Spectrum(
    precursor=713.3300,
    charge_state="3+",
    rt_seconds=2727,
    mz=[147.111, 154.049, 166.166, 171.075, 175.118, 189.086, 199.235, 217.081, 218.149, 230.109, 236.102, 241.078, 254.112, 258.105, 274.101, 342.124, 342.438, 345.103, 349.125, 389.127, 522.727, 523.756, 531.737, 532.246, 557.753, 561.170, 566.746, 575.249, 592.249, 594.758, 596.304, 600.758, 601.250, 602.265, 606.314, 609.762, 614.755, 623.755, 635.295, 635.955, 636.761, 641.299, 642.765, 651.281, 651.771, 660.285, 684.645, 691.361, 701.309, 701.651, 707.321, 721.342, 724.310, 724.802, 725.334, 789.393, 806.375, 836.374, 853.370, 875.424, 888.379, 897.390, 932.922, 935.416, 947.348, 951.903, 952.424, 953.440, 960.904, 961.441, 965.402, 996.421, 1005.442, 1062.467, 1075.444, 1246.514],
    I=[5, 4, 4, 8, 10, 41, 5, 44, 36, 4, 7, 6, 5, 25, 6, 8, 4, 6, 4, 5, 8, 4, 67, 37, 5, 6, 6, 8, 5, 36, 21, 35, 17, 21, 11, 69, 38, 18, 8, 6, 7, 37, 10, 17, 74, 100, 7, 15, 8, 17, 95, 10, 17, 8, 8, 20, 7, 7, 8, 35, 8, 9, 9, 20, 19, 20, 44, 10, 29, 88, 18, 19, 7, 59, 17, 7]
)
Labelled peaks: 147.111 is y1 +K, 218.149 is y2 +A, 691.361 is y6, 806.375 is y7 +D, 935.416 is y8 +E, 596.304 is y10 2+ +KK, 789.393 is y13 2+ +KEE, 875.424 is y15 2+ +GD, 932.922 is y16 2+ +D, 961.441 is y17 2+ +G, 641.299 is y17 3+, 217.081 is b2 +SE, 274.101 is b3 +G, 389.127 is b4 +D, 561.170 is b6 +GD, 947.348 is b9 +KEE, 1075.444 is b10 +K, 602.265 is b11 2+ +K, 724.310 is b13 2+ +ED, 960.904 is b17 2+, 996.421 is b18 2+ +A, 523.756 is y9-NH3 2+, 952.424 is y17-H2O 2+, 951.903 is b17-H2O 2+, 189.086 is a2, 707.321 is precursor-H2O 3+, 345.103 is internal-GDGD
Best match: SEGDGDKEEKKEDSEKEAK [confident, 99%]
Chemical formula: C85H140N24O40
Monoisotopic mass: 2136.9659 Da
Error: +1.1 ppm
Intensity explained: 44%
Backbone bonds with an ion: 11 of 18
Measured neutral mass: 2136.968 Da

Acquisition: The sample originates from Homo sapiens. The sample: material: glioblastoma cell line cells. Acquired with HCD fragmentation.